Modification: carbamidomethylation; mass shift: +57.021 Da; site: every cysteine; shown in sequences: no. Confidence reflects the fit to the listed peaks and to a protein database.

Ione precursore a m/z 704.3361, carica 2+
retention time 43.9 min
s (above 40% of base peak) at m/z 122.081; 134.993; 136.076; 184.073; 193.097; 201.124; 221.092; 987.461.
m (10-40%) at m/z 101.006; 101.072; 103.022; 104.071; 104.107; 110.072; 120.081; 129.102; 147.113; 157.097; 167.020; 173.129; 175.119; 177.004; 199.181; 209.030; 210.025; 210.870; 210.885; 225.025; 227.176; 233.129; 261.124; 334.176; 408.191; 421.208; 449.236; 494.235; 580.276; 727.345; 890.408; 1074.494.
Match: GYISPYFMNTSK
Estimated confidence: very strong, 99%
Elemental formula: C65H94N14O19S | Calculated monoisotopic mass: 1406.6540 Da | Mass error: +2.6 ppm | Bond coverage: 8 of 11 | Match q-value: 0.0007 | Measured neutral mass: 1406.658 Da
Peaks accounted for: 120.081 imm(F); 129.102 y1-H2O; 136.076 imm(Y); 147.113 y1; 173.129 internal IS-CO; 193.097 a2; 201.124 internal IS; 221.092 b2; 233.129 internal PY-CO; 261.124 internal PY; 334.176 b3; 408.191 internal PYF; 421.208 b4; 449.236 y4; 494.235 y8++; 580.276 y5; 727.345 y6; 890.408 y7; 987.461 y8; 1074.494 y9

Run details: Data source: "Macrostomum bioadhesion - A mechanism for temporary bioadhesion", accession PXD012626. Species: Macrostomum lignano. Sample conditions: strain: DV1. Proteins were digested with trypsin. Setup: Q Exactive, HCD.